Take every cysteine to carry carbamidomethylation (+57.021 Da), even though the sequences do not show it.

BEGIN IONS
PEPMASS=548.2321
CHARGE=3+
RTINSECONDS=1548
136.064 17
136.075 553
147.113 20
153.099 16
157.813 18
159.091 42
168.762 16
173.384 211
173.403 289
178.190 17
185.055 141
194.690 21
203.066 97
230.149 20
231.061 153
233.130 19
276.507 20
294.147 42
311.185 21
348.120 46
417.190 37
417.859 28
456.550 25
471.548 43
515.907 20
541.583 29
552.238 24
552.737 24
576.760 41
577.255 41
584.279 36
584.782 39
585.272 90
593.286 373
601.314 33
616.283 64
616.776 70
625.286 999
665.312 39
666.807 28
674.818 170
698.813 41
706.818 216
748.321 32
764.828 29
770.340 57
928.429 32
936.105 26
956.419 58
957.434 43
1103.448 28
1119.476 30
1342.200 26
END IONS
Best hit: DDYPTRDDANWM[Oxidation]K
ID confidence: 0.99
PTMs: oxidation on M12
Elemental formula: C69H99N19O26S
Precursor error: +0.9 ppm
Bonds covered: 7 of 12
Protein match: Succinate dehydrogenase flavoprotein subunit (sdhA, A0A0D8FVX5)
Position in protein: 540-552
Observed mass: 1641.674 Da
Annotated peaks: 136.075: Y immonium | 147.113: y1 | 159.091: W immonium | 203.066: a2 | 230.149: y2-CH4SO | 231.061: b2 | 294.147: y2 | 417.190: y10³⁺ | 471.548: y11³⁺ | 576.760: y9²⁺ | 593.286: y10-CH4SO²⁺ | 601.314: y5-CH4SO | 616.283: y10-H2O²⁺ | 616.776: y10-NH3²⁺ | 625.286: y10²⁺ | 665.312: y5 | 674.818: y11-CH4SO²⁺ | 706.818: y11²⁺ | 748.321: b6

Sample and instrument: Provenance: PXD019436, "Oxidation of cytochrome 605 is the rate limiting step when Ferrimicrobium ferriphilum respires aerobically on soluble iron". The origin of the sample is Ferrimicrobium acidiphilum DSM 19497. Sample conditions: run type: fraction series; strain: DSM 19497; material: cells; fraction: basic reverse phase fraction 02. Proteins were cut into peptides with trypsin. Instrument = Orbitrap Fusion; fragmentation = HCD.